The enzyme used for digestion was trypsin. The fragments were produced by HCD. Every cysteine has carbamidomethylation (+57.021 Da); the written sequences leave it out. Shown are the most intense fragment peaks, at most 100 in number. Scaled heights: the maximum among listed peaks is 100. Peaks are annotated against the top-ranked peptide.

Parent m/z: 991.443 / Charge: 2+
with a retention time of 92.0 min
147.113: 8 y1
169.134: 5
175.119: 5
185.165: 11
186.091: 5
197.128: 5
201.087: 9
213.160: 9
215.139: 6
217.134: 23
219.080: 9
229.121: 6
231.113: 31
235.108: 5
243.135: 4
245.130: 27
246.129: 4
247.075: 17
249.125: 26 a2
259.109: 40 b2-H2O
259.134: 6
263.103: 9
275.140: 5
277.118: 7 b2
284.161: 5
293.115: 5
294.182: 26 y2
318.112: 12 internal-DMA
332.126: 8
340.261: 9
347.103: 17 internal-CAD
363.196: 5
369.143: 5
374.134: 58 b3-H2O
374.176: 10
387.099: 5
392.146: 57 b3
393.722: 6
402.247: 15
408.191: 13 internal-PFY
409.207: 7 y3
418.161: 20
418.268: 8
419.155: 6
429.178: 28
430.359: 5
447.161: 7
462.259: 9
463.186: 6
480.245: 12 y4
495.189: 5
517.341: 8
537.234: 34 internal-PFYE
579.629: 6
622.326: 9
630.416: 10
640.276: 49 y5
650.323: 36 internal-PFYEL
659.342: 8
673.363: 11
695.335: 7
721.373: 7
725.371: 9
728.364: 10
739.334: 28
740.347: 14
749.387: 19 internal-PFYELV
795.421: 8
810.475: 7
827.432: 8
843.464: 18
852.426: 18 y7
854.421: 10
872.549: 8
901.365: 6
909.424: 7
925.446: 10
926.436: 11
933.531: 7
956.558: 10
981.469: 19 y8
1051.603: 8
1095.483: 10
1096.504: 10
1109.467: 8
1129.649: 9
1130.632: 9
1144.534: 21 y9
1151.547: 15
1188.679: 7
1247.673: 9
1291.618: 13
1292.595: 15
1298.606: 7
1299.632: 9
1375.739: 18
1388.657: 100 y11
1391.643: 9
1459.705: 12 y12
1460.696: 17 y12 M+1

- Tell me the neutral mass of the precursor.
  1980.871 Da = 2 × (m/z − 1.00728).

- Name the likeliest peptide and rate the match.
  EFDMAPFYELVCADFK (0.99)

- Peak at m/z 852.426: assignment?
  The identity of the m/z 852.426 peak is y7: the last 7 residues (LVCADFK), charge 1+.

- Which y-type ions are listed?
  y1, y2, y3, y4, y5, y7, y8, y9, y11 and y12.

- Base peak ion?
  m/z 1388.657 is identified as y11, representing the last 11 residues (PFYELVCADFK), charge 1+.

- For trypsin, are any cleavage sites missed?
  No, none.